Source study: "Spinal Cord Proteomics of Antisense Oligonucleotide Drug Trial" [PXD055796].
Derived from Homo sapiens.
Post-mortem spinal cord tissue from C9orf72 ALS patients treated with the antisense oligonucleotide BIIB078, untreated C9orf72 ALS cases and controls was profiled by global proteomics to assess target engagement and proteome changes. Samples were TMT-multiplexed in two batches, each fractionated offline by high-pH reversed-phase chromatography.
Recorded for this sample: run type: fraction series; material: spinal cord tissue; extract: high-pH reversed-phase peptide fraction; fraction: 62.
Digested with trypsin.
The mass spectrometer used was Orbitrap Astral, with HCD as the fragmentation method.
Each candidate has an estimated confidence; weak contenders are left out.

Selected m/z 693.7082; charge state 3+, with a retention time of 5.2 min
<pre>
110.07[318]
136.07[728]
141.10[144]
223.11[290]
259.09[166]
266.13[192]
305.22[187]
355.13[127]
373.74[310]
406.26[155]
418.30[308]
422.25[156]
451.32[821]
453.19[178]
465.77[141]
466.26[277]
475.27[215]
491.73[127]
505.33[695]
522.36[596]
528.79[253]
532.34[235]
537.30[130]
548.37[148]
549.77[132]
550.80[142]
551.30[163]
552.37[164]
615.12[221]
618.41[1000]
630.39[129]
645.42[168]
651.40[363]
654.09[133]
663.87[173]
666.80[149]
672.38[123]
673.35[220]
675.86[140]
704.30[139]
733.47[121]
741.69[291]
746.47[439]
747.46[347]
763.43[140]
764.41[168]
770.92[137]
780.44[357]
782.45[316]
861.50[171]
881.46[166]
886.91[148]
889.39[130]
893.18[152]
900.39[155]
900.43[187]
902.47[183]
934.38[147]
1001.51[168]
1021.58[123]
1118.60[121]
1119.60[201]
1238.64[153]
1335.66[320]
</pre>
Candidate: [TMTpro]-TVLENSTSYEEAK[TMTpro] (0.99)
Mods: a TMTpro tag on the N-terminus and a TMTpro tag on K13
Calculated monoisotopic mass: 2078.1029 Da
Residues whose order the peaks leave open: S6-Y9
Assignments:
Imm-Y: 136.07
b1: 406.26
y1: 451.32
b2: 505.33
y2: 522.36
b3: 618.41
y3: 651.40
b4: 747.46
y4: 780.44
b5: 861.50
b8-H2O: 1118.60